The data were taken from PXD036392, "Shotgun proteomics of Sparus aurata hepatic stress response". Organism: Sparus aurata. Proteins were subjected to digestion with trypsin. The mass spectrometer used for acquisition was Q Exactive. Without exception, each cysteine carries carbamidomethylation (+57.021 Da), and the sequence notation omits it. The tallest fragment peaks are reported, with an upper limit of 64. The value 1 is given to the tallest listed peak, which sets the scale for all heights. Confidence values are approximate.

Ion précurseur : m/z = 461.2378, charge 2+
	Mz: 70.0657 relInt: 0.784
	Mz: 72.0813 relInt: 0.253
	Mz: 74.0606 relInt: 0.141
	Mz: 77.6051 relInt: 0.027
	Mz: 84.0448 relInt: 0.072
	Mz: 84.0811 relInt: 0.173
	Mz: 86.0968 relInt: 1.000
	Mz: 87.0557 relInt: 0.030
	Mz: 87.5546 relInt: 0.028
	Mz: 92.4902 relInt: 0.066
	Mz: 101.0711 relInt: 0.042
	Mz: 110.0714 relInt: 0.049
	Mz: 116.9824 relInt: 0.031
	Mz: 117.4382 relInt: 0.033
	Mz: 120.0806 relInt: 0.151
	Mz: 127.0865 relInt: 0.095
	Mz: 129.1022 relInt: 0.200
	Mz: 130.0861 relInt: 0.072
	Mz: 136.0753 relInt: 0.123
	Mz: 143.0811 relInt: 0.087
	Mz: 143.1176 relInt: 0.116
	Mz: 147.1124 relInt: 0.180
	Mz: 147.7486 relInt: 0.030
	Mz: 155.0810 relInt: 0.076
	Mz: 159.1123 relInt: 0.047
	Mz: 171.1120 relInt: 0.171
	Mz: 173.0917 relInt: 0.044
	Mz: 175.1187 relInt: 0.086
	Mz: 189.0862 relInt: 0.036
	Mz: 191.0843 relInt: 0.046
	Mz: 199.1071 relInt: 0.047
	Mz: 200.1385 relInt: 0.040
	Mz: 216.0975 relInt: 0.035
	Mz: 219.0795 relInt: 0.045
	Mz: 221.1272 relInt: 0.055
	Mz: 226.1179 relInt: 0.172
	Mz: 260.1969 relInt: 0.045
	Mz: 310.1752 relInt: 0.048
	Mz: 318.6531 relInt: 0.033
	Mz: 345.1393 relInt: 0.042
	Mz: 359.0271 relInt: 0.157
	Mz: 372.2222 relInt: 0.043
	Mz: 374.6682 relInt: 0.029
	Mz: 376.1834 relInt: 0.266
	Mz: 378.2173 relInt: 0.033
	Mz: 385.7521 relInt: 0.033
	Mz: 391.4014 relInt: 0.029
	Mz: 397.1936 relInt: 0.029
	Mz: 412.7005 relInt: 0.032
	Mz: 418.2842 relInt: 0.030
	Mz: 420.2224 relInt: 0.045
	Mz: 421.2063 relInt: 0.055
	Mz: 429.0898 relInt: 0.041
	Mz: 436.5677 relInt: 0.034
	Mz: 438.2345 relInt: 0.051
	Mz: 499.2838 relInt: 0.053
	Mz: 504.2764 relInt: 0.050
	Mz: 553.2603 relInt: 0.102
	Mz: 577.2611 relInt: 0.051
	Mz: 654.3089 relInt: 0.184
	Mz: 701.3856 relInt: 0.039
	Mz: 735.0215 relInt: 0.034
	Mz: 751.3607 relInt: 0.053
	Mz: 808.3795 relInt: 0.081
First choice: LGPTDQYK
Est. probability: 99%
Modifications: none | Elemental formula: C41H64N10O14 | Calculated mass: 920.4603 Da | Mass error: +0.8 ppm | Intensity explained: 66% | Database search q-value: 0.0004 | Taxon: Sparus aurata
Marked peaks: [(70.0657, "imm(P)"), (74.0606, "imm(T)"), (84.0448, "imm(Q-NH3)"), (84.0811, "imm(K-NH3)"), (86.0968, "imm(L/I)"), (101.0711, "imm(Q)"), (127.0865, "internal GP-CO"), (129.1022, "y1-H2O"), (130.0861, "y1-NH3"), (136.0753, "imm(Y)"), (143.1176, "a2"), (147.1124, "y1"), (155.0810, "internal GP"), (171.1120, "b2"), (199.1071, "internal PT"), (310.1752, "y2"), (318.6531, "y5-H2O^2"), (345.1393, "internal TDQ"), (376.1834, "y6^2"), (420.2224, "y3-H2O"), (421.2063, "y3-NH3"), (438.2345, "y3"), (553.2603, "y4"), (654.3089, "y5"), (751.3607, "y6"), (808.3795, "y7")]